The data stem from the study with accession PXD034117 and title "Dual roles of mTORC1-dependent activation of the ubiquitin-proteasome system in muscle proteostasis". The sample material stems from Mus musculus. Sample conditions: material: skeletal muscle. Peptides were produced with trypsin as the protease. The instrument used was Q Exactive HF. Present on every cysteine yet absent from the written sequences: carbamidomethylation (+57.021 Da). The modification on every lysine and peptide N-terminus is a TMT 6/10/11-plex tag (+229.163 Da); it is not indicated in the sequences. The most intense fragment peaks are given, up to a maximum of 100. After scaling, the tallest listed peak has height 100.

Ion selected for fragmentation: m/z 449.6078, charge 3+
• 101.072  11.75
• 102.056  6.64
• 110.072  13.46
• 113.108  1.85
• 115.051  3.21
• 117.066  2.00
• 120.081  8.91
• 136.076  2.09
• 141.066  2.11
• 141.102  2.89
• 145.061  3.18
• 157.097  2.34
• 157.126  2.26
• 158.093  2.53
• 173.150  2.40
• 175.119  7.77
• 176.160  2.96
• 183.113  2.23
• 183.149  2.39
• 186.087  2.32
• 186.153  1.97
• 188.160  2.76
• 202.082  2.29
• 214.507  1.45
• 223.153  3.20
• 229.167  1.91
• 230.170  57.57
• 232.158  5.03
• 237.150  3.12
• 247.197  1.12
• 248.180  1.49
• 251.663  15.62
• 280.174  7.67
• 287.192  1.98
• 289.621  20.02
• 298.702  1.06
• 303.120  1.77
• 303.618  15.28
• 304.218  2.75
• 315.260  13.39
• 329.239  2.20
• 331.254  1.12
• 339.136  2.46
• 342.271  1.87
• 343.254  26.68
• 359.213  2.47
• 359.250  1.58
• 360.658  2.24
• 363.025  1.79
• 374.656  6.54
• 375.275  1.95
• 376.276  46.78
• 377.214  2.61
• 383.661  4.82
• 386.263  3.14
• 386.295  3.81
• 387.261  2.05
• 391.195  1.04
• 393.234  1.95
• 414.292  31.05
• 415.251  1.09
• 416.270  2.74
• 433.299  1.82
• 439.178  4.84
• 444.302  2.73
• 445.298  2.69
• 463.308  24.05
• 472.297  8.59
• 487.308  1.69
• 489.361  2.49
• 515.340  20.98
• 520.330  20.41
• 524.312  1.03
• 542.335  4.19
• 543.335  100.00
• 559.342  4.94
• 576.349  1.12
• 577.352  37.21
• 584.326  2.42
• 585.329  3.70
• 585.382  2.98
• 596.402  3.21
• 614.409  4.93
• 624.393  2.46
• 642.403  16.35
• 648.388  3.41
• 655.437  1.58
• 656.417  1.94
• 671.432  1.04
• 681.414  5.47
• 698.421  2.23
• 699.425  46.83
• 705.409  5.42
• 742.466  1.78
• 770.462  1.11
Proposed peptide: IAEVGAGGSK
Confidence: 0.99
Next best: n/a
Molecular formula: C53[13C]8H105N13[15N]2O18; Intensity explained: 72%; Bonds covered: 9 of 9; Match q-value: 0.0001; Protein match: Transcriptional regulator protein Pur-beta (Purb, O35295); Protein's organism: Mus musculus; Observed mass: 1345.802 Da; Order not fixed by the main ion series: none
Fragment assignments: 102.056 imm E | 115.051 internal-GG | 117.066 internal-GS-CO | 145.061 internal-GS | 157.097 internal-VG | 186.087 internal-GAG | 202.082 internal-GGS | 223.153 y2-H2O++ | 230.170 cleaved tag | 232.158 y2++ | 251.663 y3-H2O++ | 280.174 y4-H2O++ | 315.260 a1 | 343.254 b1 | 359.250 y1-NH3 | 376.276 y1 | 386.295 a2 | 414.292 b2 | 445.298 y2-H2O | 463.308 y2 | 515.340 a3 | 520.330 y3 | 543.335 b3 | 559.342 y4-H2O | 577.352 y4 | 614.409 a4 | 624.393 b4-H2O | 642.403 b4 | 648.388 y5 | 671.432 a5 | 681.414 b5-H2O | 699.425 b5 | 705.409 y6 | 742.466 a6 | 770.462 b6